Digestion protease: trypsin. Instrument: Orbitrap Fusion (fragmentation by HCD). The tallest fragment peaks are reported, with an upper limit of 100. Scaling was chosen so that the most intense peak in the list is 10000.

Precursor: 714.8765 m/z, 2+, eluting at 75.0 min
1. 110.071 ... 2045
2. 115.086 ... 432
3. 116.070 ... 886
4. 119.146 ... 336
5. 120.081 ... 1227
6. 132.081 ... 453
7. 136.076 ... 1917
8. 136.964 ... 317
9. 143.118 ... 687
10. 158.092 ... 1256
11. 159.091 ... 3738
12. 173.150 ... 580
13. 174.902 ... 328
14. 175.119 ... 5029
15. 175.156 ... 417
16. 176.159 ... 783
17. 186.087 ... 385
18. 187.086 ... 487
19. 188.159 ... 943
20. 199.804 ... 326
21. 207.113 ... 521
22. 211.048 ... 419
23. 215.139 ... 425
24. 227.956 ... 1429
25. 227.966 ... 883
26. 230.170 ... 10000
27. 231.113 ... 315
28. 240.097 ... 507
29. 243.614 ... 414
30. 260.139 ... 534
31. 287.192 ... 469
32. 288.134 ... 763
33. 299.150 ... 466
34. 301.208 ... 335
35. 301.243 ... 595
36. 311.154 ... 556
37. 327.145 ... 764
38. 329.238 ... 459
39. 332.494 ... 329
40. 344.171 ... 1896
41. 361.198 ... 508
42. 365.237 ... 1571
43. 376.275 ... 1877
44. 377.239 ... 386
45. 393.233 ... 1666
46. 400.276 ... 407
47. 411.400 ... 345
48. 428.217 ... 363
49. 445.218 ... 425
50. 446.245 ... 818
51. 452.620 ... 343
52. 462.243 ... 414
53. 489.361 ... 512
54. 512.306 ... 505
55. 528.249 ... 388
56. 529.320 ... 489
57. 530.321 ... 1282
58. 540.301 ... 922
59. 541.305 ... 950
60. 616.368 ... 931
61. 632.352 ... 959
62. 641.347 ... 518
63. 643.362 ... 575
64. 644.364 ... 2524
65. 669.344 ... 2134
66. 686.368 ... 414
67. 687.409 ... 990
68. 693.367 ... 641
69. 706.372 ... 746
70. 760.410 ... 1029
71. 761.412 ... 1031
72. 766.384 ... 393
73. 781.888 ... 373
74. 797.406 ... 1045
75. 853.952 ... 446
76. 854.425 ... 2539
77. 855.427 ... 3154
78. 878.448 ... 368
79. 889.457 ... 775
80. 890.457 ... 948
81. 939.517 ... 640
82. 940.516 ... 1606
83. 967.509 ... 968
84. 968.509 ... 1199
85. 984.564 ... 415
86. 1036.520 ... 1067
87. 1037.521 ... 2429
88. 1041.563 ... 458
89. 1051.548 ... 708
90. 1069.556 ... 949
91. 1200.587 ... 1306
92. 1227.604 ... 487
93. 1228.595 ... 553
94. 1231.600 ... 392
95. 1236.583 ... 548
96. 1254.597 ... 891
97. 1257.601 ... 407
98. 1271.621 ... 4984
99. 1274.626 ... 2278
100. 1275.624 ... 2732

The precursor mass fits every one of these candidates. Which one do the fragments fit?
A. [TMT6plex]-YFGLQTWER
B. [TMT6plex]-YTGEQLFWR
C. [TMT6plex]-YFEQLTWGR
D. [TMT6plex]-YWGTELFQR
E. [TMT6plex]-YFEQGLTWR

Option E: [TMT6plex]-YFEQGLTWR. Number of matched b and y ions: 6 for A, 5 for B, 10 for C, 3 for D and 13 for E.

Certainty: 99%
Identified fragments:
120.081	imm(F)
136.076	imm(Y)
158.092	y1-NH3
159.091	imm(W)
175.119	y1
230.170	cleaved tag
344.171	y2-NH3
361.198	y2
365.237	a1
393.233	b1
428.217	EQGL internal
445.218	y3-NH3
462.243	y3
512.306	a2
540.301	b2
632.352	y5
641.347	a3
669.344	b3
760.410	y6
797.406	b4
854.425	b5
889.457	y7
939.517	a6
967.509	b6
1036.520	y8